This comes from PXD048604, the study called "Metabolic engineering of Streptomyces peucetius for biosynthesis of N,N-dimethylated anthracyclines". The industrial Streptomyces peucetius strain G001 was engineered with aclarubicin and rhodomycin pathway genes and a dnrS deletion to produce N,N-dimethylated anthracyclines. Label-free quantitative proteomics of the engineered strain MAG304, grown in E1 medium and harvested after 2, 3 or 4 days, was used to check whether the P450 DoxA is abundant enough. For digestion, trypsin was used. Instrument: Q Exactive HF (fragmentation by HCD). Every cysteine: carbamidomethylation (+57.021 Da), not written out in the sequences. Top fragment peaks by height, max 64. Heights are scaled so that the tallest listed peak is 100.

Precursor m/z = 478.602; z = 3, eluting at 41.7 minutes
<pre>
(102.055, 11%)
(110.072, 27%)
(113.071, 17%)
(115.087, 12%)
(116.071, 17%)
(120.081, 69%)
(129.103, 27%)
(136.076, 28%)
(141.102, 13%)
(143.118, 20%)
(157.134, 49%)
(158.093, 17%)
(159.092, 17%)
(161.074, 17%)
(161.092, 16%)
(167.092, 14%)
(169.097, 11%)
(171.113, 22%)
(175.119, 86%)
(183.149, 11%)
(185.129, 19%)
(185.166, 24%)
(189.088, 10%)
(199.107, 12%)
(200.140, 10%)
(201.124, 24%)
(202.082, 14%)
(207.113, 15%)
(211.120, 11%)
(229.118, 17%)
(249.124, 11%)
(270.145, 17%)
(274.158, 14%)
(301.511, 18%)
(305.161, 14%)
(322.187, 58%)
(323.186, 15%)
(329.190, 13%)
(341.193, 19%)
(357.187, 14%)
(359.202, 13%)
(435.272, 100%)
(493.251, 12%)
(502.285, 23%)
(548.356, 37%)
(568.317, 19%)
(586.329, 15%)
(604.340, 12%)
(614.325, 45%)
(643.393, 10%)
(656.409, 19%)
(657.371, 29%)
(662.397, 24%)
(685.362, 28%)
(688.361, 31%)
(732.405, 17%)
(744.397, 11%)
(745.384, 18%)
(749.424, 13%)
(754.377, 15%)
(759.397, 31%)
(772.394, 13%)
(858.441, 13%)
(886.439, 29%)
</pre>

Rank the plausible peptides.
ARELSGASNILFR
Estimated confidence: 0.99
Lower-ranked matches: none close

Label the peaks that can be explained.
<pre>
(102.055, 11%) imm E
(110.072, 27%) none
(113.071, 17%) none
(115.087, 12%) none
(116.071, 17%) none
(120.081, 69%) imm F
(129.103, 27%) none
(136.076, 28%) none
(141.102, 13%) none
(143.118, 20%) none
(157.134, 49%) none
(158.093, 17%) y1-NH3
(159.092, 17%) none
(161.074, 17%) none
(161.092, 16%) none
(167.092, 14%) none
(169.097, 11%) none
(171.113, 22%) none
(175.119, 86%) y1
(183.149, 11%) none
(185.129, 19%) none
(185.166, 24%) none
(189.088, 10%) none
(199.107, 12%) none
(200.140, 10%) none
(201.124, 24%) internal LS
(202.082, 14%) internal SN
(207.113, 15%) none
(211.120, 11%) b2-NH3
(229.118, 17%) none
(249.124, 11%) none
(270.145, 17%) none
(274.158, 14%) none
(301.511, 18%) none
(305.161, 14%) y2-NH3
(322.187, 58%) y2
(323.186, 15%) y5-NH3²⁺
(329.190, 13%) a3
(341.193, 19%) none
(357.187, 14%) b3
(359.202, 13%) none
(435.272, 100%) y3
(493.251, 12%) none
(502.285, 23%) none
(548.356, 37%) y4
(568.317, 19%) none
(586.329, 15%) a6
(604.340, 12%) none
(614.325, 45%) b6
(643.393, 10%) none
(656.409, 19%) none
(657.371, 29%) a7
(662.397, 24%) y5
(685.362, 28%) b7
(688.361, 31%) none
(732.405, 17%) y6-NH3
(744.397, 11%) a8
(745.384, 18%) none
(749.424, 13%) y6
(754.377, 15%) b8-H2O
(759.397, 31%) none
(772.394, 13%) b8
(858.441, 13%) a9
(886.439, 29%) b9
</pre>

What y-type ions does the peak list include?
y1, y2, y3, y4, y5 and y6.